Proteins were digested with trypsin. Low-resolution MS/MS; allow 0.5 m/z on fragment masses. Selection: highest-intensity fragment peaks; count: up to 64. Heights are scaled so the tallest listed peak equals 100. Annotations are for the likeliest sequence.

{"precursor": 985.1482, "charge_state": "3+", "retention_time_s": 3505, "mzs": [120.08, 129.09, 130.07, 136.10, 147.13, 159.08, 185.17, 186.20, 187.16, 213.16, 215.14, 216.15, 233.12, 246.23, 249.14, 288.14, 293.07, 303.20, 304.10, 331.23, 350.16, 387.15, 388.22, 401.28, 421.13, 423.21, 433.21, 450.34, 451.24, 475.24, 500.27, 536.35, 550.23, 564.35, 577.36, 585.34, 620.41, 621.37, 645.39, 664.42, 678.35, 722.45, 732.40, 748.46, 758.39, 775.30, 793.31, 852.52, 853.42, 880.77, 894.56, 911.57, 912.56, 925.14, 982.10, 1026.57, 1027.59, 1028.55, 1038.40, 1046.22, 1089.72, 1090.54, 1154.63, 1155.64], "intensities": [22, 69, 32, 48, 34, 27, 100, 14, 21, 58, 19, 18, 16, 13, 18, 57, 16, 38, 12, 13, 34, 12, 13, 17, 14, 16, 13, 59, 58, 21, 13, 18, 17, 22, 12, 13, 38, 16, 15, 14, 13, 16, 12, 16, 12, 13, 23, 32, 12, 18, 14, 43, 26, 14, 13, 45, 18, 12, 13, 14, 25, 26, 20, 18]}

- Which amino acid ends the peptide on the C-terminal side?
  The residue is lysine (K).

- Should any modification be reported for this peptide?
  Yes, modified as follows: carbamidomethylation on C15.

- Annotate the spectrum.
  147.13 y1 +K | 246.23 y2 +V | 303.20 y3 +G | 450.34 y4 +F | 620.41 y6 +GL | 748.46 y7 +Q | 911.57 y8 +Y | 1026.57 y9 +D | 1154.63 y10 +K | 722.45 y12++ +C[+57.0215]E | 852.52 y14++ +PY | 982.10 y17++ +DGS | 1046.22 y18++ +K | 1089.72 y19++ +S | 213.16 b2 +VL | 500.27 b5 +TGE | 129.09 y1-H2O | 645.39 b6-H2O | 758.39 b7-H2O | 185.17 a2 | 120.08 imm. F | 136.10 imm. Y | 621.37 y6 isotope | 912.56 y8 isotope | 1027.59 y9 isotope | 1155.64 y10 isotope

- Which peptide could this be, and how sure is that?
  VLTGEYISKDGSPYC[+57.0215]EKDYQGLFGVK (99%)

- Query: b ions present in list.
  b2 and b5.

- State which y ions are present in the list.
  y1, y2, y3, y4, y6, y7, y8, y9, y10, y12, y14, y17, y18 and y19.

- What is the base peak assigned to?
  The peak at m/z 185.17 is assigned to a2, which represents the first 2 residues (VL), charge 1+, minus CO.

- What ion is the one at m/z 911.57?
  At m/z 911.57 the ion is y8, which denotes the last 8 residues (YQGLFGVK), charge 1+.